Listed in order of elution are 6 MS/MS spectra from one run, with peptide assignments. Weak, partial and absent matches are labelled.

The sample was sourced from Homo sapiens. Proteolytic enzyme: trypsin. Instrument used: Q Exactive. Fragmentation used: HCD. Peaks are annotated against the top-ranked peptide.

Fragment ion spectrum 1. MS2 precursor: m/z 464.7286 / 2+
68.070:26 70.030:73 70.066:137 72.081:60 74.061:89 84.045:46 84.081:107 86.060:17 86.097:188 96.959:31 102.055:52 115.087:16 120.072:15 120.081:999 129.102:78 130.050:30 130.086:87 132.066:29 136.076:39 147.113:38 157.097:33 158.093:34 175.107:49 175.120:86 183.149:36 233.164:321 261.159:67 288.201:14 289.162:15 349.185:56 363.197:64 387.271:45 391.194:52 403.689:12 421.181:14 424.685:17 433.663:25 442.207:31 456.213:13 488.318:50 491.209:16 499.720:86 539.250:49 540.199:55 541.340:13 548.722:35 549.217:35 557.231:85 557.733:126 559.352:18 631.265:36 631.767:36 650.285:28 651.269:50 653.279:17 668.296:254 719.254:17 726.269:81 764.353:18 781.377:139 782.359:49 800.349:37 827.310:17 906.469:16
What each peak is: 147.113 y1; 781.377 y6; 391.194 y6²⁺; 261.159 b2; 668.296 b5; 129.102 y1-H2O; 130.086 y1-NH3; 764.353 y6-NH3; 650.285 b5-H2O; 651.269 b5-NH3; 233.164 a2; 456.213 parent-NH3²⁺; 84.045 imm. Q-NH3; 84.081 imm. K-NH3; 86.097 imm. L/I; 120.081 imm. F
Peptide candidates: {"FLQEQNK, carrying a sodium ion in place of a proton (+21.982 Da) at an undetermined site": 0.90}

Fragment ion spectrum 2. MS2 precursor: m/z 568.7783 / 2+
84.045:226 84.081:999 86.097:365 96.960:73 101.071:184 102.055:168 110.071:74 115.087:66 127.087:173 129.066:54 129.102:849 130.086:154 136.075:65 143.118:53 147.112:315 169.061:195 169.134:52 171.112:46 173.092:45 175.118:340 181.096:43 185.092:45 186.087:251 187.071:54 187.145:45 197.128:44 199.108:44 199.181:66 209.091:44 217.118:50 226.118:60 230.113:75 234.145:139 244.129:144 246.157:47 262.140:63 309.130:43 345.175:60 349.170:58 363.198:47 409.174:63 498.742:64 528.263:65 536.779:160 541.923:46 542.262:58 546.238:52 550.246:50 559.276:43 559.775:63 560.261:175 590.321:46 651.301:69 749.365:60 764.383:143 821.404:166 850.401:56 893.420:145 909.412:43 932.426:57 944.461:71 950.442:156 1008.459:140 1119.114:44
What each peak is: 147.112 y1; 262.140 y2; 409.174 y3; 651.301 y5; 764.383 y6; 893.420 y7; 1008.459 y8; 244.129 b2; 129.102 y1-H2O; 130.086 y1-NH3; 944.461 y8-CH4SO; 226.118 b2-H2O; 345.175 a3; 536.779 parent-CH4SO²⁺; 559.775 parent-H2O²⁺; 560.261 parent-NH3²⁺; 84.045 imm. E-H2O; 84.081 imm. K-NH3; 86.097 imm. L/I; 102.055 imm. E
Peptide candidates: {"KN(deam)EILEM(ox)N(deam)K": 0.99}
Modifications: deamidation on N2, oxidation on M7 and deamidation on N8
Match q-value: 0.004
Order not shown by the fragments: L5-E6

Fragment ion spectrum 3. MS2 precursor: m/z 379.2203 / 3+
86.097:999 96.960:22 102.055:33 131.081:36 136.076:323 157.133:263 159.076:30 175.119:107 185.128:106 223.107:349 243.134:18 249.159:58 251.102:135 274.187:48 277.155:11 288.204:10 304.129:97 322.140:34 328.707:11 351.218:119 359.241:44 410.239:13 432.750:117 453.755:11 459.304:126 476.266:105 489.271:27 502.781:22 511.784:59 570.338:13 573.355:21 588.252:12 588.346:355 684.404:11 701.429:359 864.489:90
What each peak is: 175.119 y1; 274.187 y2; 459.304 y3; 588.346 y4; 701.429 y5; 351.218 y5²⁺; 864.489 y6; 432.750 y6²⁺; 476.266 y7²⁺; 511.784 y8²⁺; 185.128 b2; 570.338 y4-H2O; 684.404 y5-NH3; 502.781 y8-H2O²⁺; 157.133 a2; 131.081 internal AS-CO; 159.076 internal AS; 223.107 internal SY-CO; 243.134 internal LE; 249.159 internal YL-CO; 251.102 internal SY; 277.155 internal YL; 304.129 internal ASY-H2O; 322.140 internal ASY; 86.097 imm. L/I; 102.055 imm. E; 136.076 imm. Y
Peptide candidates: {"LASYLEK(cam)VR": 0.75}

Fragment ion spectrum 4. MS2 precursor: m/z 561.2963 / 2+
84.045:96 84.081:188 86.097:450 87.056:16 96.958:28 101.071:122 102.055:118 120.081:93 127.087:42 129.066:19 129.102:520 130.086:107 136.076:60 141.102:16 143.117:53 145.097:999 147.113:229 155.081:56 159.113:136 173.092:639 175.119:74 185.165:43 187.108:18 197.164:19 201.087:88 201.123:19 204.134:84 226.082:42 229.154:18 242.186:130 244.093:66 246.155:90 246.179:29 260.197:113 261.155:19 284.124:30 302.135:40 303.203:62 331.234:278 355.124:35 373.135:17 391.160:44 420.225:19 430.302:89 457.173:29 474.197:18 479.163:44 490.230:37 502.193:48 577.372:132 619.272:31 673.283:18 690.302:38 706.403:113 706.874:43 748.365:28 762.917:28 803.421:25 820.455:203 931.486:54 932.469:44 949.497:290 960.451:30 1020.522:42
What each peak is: 147.113 y1; 260.197 y2; 331.234 y3; 430.302 y4; 577.372 y5; 820.455 y7; 949.497 y8; 173.092 b2; 302.135 b3; 129.102 y1-H2O; 130.086 y1-NH3; 242.186 y2-H2O; 931.486 y8-H2O; 932.469 y8-NH3; 155.081 b2-H2O; 284.124 b3-H2O; 145.097 a2; 201.087 internal AE; 226.082 internal EN-H2O; 244.093 internal EN; 355.124 internal ENE-H2O; 373.135 internal ENE; 391.160 internal NEF; 490.230 internal NEFV; 84.045 imm. E-H2O; 84.081 imm. K-NH3; 86.097 imm. L/I; 87.056 imm. N; 102.055 imm. E; 120.081 imm. F
Peptide candidates: {"TAENEFVALK": 0.99}
Modifications: none
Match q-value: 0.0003
Peptide ends: one end was not made by the enzyme
Order not shown by the fragments: T1-A2, N4-E5

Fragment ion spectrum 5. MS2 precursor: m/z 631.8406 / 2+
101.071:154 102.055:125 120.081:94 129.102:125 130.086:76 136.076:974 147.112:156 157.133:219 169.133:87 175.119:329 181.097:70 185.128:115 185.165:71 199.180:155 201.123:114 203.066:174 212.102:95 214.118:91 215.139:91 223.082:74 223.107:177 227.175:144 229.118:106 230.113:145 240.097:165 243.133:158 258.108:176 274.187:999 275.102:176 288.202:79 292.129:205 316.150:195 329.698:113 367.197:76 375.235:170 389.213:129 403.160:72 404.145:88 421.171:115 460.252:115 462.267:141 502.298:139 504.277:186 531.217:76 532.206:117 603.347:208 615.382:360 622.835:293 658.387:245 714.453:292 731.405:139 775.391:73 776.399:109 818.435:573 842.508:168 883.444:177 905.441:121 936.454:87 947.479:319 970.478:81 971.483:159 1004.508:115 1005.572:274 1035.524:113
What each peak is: 175.119 y1; 274.187 y2; 389.213 y3; 502.298 y4; 615.382 y5; 714.453 y6; 842.508 y7; 1005.572 y8; 258.108 b2; 421.171 b3; 240.097 b2-H2O; 403.160 b3-H2O; 404.145 b3-NH3; 531.217 b4-H2O; 532.206 b4-NH3; 971.483 b8-H2O; 101.071 a1; 230.113 a2; 622.835 parent-H2O²⁺; 199.180 internal LL-CO; 201.123 internal LD-CO; 227.175 internal LL; 229.118 internal LD; 292.129 internal YQ; 102.055 imm. E; 136.076 imm. Y
Peptide candidates: {"QEYQVLLDVR": 0.99}
Modifications: none
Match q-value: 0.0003
Peptide ends: one end was not made by the enzyme
Order not shown by the fragments: Q1-E2

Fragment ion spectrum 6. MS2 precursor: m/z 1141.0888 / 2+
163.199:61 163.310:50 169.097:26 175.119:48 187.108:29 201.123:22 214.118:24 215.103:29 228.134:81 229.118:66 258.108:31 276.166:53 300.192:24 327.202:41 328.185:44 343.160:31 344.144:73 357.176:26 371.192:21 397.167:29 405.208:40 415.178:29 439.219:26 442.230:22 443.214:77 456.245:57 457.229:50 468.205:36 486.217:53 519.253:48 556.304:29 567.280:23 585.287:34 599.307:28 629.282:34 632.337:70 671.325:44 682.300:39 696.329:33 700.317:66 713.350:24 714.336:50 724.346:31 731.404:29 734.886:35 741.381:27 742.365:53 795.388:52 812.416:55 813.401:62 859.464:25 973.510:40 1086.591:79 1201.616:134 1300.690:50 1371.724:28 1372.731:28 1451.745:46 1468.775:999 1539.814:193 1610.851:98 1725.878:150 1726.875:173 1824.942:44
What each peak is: 175.119 y1; 276.166 y2; 405.208 y3; 519.253 y4; 632.337 y5; 731.404 y6; 859.464 y7; 973.510 y8; 1086.591 y9; 1201.616 y10; 1300.690 y11; 1371.724 y12; 1468.775 y13; 734.886 y13²⁺; 1539.814 y14; 1610.851 y15; 1725.878 y16; 1824.942 y17; 229.118 b2; 328.185 b3; 457.229 b4; 556.304 b5; 671.325 b6; 742.365 b7; 813.401 b8; 1451.745 y13-NH3; 439.219 b4-H2O; 724.346 b7-H2O; 795.388 b8-H2O; 201.123 a2; 300.192 a3; 169.097 internal AP; 187.108 internal N(deam)V-CO; 215.103 internal N(deam)V; 228.134 internal LN; 258.108 internal DAA; 327.202 internal VLN; 343.160 internal DLN; 344.144 internal N(deam)VE; 357.176 internal LNE; 442.230 internal VDLN; 443.214 internal N(deam)VEV; 456.245 internal VLNE; 1372.731 y12 M+1; 1726.875 y16 M+1
Peptide candidates: {"LN(deam)VEVDAAPAVDLNQVLNETR": 0.95}
Modifications: deamidation on N2
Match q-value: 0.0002
Order not shown by the fragments: L1-N2